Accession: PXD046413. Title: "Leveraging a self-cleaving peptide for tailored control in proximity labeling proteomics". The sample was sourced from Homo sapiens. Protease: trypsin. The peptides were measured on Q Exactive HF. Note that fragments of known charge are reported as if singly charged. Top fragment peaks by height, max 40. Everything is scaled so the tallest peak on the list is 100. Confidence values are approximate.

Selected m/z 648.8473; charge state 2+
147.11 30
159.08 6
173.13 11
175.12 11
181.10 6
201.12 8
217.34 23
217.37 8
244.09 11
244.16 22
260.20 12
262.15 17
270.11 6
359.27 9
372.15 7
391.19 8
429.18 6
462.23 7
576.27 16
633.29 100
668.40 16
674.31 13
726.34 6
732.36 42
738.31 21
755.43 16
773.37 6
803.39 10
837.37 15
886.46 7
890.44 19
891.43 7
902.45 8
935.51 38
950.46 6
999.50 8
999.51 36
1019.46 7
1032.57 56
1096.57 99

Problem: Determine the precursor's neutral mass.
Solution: 1295.680 Da [(m/z − 1.00728) × 2].

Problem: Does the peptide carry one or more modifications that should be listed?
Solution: Yes, it is modified: oxidation on M5.

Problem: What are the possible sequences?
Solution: VTPPM[+15.9949]SPPDVLK (98%)

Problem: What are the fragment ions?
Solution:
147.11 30 y1
159.08 6 ?
173.13 11 a2
175.12 11 ?
181.10 6 ?
201.12 8 b2
217.34 23 ?
217.37 8 ?
244.09 11 ?
244.16 22 ?
260.20 12 y2
262.15 17 ?
270.11 6 ?
359.27 9 y3
372.15 7 ?
391.19 8 ?
429.18 6 internal-PPM[+15.9949]S
462.23 7 ?
576.27 16 ?
633.29 100 ?
668.40 16 y6
674.31 13 ?
726.34 6 b7
732.36 42 ?
738.31 21 ?
755.43 16 y7
773.37 6 ?
803.39 10 ?
837.37 15 ?
886.46 7 ?
890.44 19 ?
891.43 7 ?
902.45 8 y8
935.51 38 ?
950.46 6 ?
999.50 8 ?
999.51 36 y9
1019.46 7 ?
1032.57 56 y10-64
1096.57 99 y10